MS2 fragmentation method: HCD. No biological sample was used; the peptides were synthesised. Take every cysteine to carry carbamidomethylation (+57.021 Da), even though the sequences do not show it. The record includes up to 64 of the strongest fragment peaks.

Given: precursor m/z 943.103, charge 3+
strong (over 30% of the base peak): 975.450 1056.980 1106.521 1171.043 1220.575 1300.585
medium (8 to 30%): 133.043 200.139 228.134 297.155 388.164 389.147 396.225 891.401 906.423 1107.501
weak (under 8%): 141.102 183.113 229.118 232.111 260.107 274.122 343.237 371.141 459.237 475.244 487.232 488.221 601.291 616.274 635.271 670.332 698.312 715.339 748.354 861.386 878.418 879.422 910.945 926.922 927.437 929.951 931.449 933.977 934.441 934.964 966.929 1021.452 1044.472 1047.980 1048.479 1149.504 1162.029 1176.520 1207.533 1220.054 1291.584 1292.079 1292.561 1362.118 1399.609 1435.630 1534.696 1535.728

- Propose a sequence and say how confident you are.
  - NLCVEVYPAPRESYGADGTLCWNR	99%

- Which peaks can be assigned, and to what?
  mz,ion
133.043,C(cam) immonium
200.139,a2
228.134,b2
229.118,internal VE
232.111,internal CV-CO
260.107,internal CV
274.122,internal LC
371.141,b3-NH3
388.164,b3
389.147,internal CVE
459.237,a4
475.244,y3
487.232,b4
616.274,b5
635.271,y4
698.312,b6-NH3
715.339,b6
748.354,y5
861.386,b7-NH3
878.418,b7
879.422,b7 13C
891.401,y15^2+
906.423,y7
926.922,y16^2+
966.929,y17-NH3^2+
975.450,b8
1021.452,y8
1047.980,y18-H2O^2+
1048.479,y18-NH3^2+
1056.980,y18^2+
1106.521,y19^2+
1149.504,y10
1162.029,y20-H2O^2+
1171.043,y20^2+
1220.575,y21^2+
1291.584,y22-H2O^2+
1292.079,y22-NH3^2+
1300.585,y22^2+
1399.609,y12

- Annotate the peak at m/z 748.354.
  What appears at m/z 748.354 is y5, namely the last 5 residues (LCWNR), charge 1+.